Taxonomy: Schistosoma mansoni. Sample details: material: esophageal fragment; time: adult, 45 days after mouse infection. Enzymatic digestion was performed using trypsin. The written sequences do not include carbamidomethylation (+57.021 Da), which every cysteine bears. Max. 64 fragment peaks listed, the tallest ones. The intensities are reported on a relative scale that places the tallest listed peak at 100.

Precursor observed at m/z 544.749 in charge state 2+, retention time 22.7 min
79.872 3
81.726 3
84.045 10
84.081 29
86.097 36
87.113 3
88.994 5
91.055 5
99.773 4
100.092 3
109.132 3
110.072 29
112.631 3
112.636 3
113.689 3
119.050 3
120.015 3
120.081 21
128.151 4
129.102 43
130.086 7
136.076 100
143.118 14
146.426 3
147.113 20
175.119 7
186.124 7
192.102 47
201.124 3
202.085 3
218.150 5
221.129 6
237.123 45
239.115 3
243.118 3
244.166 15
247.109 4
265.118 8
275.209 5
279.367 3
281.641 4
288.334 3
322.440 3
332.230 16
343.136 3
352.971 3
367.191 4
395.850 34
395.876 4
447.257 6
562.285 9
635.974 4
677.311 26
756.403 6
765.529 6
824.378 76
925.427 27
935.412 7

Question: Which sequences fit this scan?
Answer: YTFDDDGKK (0.99)

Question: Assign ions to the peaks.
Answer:
147.113 → y1 +K
275.209 → y2 +K
332.230 → y3 +G
447.257 → y4 +D
562.285 → y5 +D
677.311 → y6 +D
824.378 → y7 +F
925.427 → y8 +T
265.118 → b2 +YT
129.102 → y1-H2O
130.086 → y1-NH3
247.109 → b2-H2O
237.123 → a2
186.124 → internal-GK
84.081 → K-NH3 immonium
120.081 → F immonium
136.076 → Y immonium

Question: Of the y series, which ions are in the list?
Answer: y1, y2, y3, y4, y5, y6, y7 and y8.

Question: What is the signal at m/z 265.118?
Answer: At m/z 265.118 the ion is b2, which denotes the first 2 residues (YT), charge 1+.

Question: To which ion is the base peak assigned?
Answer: The peak at m/z 136.076 comes from Y immonium, that is, the immonium ion of tyrosine.

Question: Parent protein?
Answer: Hemicentin-1 (A0A5K4FDL1), residues 2478 to 2486.